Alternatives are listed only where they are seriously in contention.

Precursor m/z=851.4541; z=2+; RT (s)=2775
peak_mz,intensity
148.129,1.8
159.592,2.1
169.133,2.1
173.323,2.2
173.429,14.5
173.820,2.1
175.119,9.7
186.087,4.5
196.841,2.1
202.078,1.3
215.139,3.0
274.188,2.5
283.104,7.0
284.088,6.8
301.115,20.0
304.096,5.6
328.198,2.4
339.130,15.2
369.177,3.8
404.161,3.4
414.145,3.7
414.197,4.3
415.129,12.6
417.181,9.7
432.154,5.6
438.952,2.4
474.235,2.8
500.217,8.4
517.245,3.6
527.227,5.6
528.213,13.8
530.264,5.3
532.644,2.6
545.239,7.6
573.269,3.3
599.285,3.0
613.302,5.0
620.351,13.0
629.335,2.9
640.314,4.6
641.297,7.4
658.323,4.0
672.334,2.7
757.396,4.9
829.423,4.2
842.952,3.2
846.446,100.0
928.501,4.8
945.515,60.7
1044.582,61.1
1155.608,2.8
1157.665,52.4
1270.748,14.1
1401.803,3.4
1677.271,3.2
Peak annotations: 175.119 -> y1, 186.087 -> b2, 274.188 -> y2, 283.104 -> b3-H2O, 284.088 -> b3-NH3, 301.115 -> b3, 304.096 -> int GDM, 328.198 -> y3-NH3, 404.161 -> a4, 414.145 -> b4-H2O, 415.129 -> b4-NH3, 417.181 -> int GDML, 432.154 -> b4, 517.245 -> a5, 527.227 -> b5-H2O, 528.213 -> b5-NH3, 545.239 -> b5, 573.269 -> int PEGAFA, 620.351 -> y6, 640.314 -> b6-H2O, 641.297 -> b6-NH3, 658.323 -> b6, 757.396 -> b7, 829.423 -> y8-NH3, 846.446 -> y8, 945.515 -> y9, 1044.582 -> y10, 1157.665 -> y11, 1270.748 -> y12, 1401.803 -> y13
Putative IDs:
#1 QGDMLLVVPEGAFAVR 0.99
Chemical formula: C76H124N20O22S | Calculated mass: 1700.8920 Da | Explained intensity: 82% | Backbone bonds with an ion: 10 of 15 | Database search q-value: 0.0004 | Order not shown by the fragments: Q1-G2, P9-E10, G11-A14

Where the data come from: Digestion: trypsin. MS instrument: Orbitrap Fusion | fragmentation: HCD.